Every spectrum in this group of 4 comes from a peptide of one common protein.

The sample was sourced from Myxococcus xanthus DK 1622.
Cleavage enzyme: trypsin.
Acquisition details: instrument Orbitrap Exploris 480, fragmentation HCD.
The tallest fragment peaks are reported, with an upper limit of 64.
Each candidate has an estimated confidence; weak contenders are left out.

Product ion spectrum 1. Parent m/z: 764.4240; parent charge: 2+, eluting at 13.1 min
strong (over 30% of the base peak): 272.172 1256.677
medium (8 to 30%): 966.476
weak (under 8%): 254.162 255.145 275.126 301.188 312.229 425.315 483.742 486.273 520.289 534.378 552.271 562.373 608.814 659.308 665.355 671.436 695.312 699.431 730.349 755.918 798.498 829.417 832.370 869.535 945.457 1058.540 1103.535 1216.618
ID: VVLLHHVAGSQDPR (99%)
Annotation: {"y2+": 272.172, "y6+": 659.308, "y7+": 730.349, "y8+": 829.417, "y9+": 966.476, "y9++": 483.742, "y10+": 1103.535, "y10++": 552.271, "y11+": 1216.618, "y11++": 608.814, "y12++": 665.355, "b3+": 312.229, "b4+": 425.315, "b5+": 562.373, "b6+": 699.431, "b7+": 798.498, "b8+": 869.535, "b12+": 1256.677, "y2-H2O+": 254.162, "y2-NH3+": 255.145, "a5+": 534.378, "a6+": 671.436, "prec-NH3++": 755.918, "internal HH": 275.126}

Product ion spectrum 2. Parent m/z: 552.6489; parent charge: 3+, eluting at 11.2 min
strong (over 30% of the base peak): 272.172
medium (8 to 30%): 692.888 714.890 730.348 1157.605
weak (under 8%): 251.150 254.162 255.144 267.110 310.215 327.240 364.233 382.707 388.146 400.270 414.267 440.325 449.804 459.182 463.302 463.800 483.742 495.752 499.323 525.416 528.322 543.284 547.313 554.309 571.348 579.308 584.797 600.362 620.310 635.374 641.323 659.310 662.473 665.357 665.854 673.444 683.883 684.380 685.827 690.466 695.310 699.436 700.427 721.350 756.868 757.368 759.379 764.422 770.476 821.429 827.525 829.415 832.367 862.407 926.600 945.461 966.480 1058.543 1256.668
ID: KVVLLHHVAGSQDPR (99%)
Annotation: {"y2+": 272.172, "y6+": 659.310, "y7+": 730.348, "y8+": 829.415, "y9+": 966.480, "y9++": 483.742, "y12++": 665.357, "y13++": 714.890, "y14++": 764.422, "b3+": 327.240, "b4+": 440.325, "b6+": 690.466, "b7+": 827.525, "b7++": 414.267, "b8+": 926.600, "b8++": 463.800, "b9++": 499.323, "b11++": 571.348, "b12++": 635.374, "b13++": 692.888, "y2-H2O+": 254.162, "y2-NH3+": 255.144, "b3-NH3+": 310.215, "b6-NH3+": 673.444, "b13-H2O++": 683.883, "b13-NH3++": 684.380, "a6+": 662.473, "internal LH": 251.150, "internal LLH": 364.233, "internal GSQD": 388.146, "internal VLLH": 463.302, "y12++ M+1": 665.854}

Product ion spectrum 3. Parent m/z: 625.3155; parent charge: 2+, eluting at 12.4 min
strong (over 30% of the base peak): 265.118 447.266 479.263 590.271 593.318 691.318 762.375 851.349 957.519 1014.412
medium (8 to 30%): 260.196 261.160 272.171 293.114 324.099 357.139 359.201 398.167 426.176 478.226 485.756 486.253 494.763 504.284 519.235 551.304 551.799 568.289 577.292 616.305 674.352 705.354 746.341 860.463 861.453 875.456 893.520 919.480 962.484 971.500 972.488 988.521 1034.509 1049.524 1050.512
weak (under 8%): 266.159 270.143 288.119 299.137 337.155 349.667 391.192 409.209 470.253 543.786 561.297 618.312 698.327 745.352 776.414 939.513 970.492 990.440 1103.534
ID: YEPAREPM(+15.99)LK (99%)
Annotation: {"y2+": 260.196, "y4+": 504.284, "y7+": 860.463, "y8+": 957.519, "y8++": 479.263, "y9++": 543.786, "b2+": 293.114, "b6+": 746.341, "b8+": 990.440, "b9+": 1103.534, "y8-CH4SO+": 893.520, "y8-H2O+": 939.513, "y8-CH4SO++": 447.266, "y8-H2O++": 470.253, "a2+": 265.118, "prec-CH4SO++": 593.318, "prec-H2O++": 616.305, "internal PAREPM(+15.99)": 698.327}
Likely also present: NTDTLSGGETVR, charge 2, m/z 625.31; its peaks: y5+ 561.297, y7+ 705.354, y9+ 919.480, y10+ 1034.509

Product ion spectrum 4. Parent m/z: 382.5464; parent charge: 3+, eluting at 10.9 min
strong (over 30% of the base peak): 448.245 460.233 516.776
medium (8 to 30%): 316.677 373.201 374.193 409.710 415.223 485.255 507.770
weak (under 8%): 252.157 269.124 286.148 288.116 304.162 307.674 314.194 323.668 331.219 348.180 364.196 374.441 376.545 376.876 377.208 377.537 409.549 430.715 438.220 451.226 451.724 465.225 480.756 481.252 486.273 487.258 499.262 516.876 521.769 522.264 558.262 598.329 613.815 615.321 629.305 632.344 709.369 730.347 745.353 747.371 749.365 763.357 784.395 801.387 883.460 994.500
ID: LLTADETARR (99%)
Annotation: {"y2+": 331.219, "y4++": 252.157, "y5+": 632.344, "y5++": 316.677, "y6+": 747.371, "y6++": 374.193, "y7++": 409.710, "y8++": 460.233, "y9++": 516.776, "y2-NH3+": 314.194, "y4-NH3+": 486.273, "y5-NH3+": 615.321, "y5-H2O++": 307.674, "y6-NH3+": 730.347, "y7-NH3+": 801.387, "y8-H2O++": 451.226, "y8-NH3++": 451.724, "y9-H2O++": 507.770, "prec-H2O+++": 376.545, "prec-NH3+++": 376.876}

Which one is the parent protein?
Conserved domain protein (MXAN_3291, Q1D783).

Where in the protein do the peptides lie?
KVVLLHHVAGSQDPR (138-152), VVLLHHVAGSQDPR (139-152), YEPAREPMLK (181-190), LLTADETARR (191-200).

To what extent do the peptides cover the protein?
Residues covered: 35; residues in the protein: 243; coverage: 14%.